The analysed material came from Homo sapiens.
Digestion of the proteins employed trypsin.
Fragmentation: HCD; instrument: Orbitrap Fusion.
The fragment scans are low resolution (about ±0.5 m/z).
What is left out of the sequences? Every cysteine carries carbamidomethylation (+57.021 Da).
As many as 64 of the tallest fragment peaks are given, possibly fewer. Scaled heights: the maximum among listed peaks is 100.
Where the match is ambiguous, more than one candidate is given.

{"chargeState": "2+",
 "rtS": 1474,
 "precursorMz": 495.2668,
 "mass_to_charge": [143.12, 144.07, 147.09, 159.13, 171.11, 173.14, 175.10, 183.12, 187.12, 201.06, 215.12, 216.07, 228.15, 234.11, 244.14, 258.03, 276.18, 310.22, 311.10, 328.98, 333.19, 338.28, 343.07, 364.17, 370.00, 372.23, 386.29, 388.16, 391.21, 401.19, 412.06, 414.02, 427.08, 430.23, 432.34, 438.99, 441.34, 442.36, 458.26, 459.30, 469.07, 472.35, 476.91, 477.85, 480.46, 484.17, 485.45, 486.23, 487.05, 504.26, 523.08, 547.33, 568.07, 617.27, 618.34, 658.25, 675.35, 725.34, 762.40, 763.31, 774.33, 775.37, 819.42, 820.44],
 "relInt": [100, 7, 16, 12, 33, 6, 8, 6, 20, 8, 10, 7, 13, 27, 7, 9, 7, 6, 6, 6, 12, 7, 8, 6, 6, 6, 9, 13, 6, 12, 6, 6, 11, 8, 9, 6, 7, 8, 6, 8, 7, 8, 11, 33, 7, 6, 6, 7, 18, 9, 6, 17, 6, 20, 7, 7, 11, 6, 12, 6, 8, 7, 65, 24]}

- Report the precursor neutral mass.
  Evaluating 2 × (m/z − 1.00728) gives 988.519 Da.

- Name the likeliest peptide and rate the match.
  #1 GLGSQDVVSK: confident

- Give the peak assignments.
  143.12 is a2, 147.09 is y1, 171.11 is b2, 228.15 is b3, 234.11 is y2, 333.19 is y3, 432.34 is y4, 486.23 is parent-18^2, 547.33 is y5, 675.35 is y6, 762.40 is y7, 763.31 is y7+i, 819.42 is y8, 820.44 is y8+i

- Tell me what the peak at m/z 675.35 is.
  Assignment for m/z 675.35: y6, i.e. the last 6 residues (QDVVSK), charge 1+.

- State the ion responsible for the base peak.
  Assignment for m/z 143.12: a2, i.e. the first 2 residues (GL), charge 1+, minus CO.

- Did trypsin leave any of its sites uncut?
  The peptide contains none.

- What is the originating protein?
  Myosin light chain kinase, smooth muscle (MYLK, Q15746), residues 388 to 397.